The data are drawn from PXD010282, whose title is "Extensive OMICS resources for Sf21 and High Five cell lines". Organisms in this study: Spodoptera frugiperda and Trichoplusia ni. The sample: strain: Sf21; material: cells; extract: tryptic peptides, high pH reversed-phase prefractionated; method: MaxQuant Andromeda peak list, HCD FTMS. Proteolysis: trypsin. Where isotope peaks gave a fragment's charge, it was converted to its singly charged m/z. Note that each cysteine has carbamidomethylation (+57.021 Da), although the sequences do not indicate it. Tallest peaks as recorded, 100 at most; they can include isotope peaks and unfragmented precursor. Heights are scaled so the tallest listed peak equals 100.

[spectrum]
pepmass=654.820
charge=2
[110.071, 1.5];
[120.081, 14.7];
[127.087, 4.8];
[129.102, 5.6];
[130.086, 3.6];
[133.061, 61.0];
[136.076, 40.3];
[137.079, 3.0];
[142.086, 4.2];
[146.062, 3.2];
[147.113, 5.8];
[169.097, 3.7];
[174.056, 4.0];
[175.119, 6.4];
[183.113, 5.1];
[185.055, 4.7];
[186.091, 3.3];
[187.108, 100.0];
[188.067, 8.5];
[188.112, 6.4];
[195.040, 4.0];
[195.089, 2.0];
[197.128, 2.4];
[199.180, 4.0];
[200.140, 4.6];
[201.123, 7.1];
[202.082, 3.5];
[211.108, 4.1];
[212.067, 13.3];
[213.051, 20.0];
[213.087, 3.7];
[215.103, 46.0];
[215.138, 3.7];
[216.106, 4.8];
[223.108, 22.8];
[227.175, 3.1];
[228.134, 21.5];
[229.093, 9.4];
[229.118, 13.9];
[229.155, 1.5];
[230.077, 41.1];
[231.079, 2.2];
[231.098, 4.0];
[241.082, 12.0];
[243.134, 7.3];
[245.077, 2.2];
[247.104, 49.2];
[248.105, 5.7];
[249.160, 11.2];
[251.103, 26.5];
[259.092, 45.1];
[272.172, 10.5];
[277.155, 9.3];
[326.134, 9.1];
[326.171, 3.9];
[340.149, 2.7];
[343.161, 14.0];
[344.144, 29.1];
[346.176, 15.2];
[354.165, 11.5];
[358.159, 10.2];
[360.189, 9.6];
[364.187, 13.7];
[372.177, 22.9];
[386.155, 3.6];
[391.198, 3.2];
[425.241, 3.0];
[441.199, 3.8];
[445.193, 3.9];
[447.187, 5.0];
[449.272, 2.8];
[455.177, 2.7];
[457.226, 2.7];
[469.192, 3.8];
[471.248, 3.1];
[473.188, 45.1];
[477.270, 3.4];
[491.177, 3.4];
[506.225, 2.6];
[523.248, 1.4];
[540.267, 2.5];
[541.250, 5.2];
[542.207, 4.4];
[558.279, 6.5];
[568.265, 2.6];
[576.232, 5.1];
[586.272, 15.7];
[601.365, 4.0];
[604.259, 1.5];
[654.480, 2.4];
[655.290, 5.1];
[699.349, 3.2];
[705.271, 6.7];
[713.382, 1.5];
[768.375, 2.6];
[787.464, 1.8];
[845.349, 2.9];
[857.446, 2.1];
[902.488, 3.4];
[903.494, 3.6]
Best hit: DVEELLSYLNN (confidence 99%)
Chemical formula: C57H89N13O22
Monoisotopic mass: 1307.6245 Da
Intensity explained: 79%
Bonds covered: 9 of 10
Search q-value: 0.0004
Precursor neutral mass: 1307.625 Da
Order taken from the database: D1-V2
Assignments: 133.061 y1, 247.104 y2, 360.189 y3, 523.248 y4, 215.103 b2, 344.144 b3, 473.188 b4, 586.272 b5, 699.349 b6, 229.093 y2-H2O, 230.077 y2-NH3, 343.161 y3-NH3, 506.225 y4-NH3, 326.134 b3-H2O, 455.177 b4-H2O, 568.265 b5-H2O, 768.375 b7-H2O, 187.108 a2, 445.193 a4, 558.279 a5, 183.113 LS-H2O internal, 199.180 LL-CO internal, 200.140 LN-CO internal, 201.123 LS internal, 211.108 VE-H2O internal, 215.138 EL-CO internal, 223.108 SY-CO internal, 227.175 LL internal, 228.134 LN internal, 229.118 VE internal, 231.098 EE-CO internal, 241.082 EE-H2O internal, 243.134 EL internal, 249.160 YL-CO internal, 251.103 SY internal, 259.092 EE internal, 277.155 YL internal, 340.149 VEE-H2O internal, 346.176 LSY-H2O internal, 354.165 EEL-H2O internal, 358.159 VEE internal, 364.187 LSY internal, 372.177 EEL internal, 391.198 YLN internal, 471.248 VEEL internal, 477.270 LLSY internal, 136.076 immonium Y, 137.079 immonium Y 13C, 188.112 a2 13C, 216.106 b2 13C, 231.079 y2-NH3 13C, 248.105 y2 13C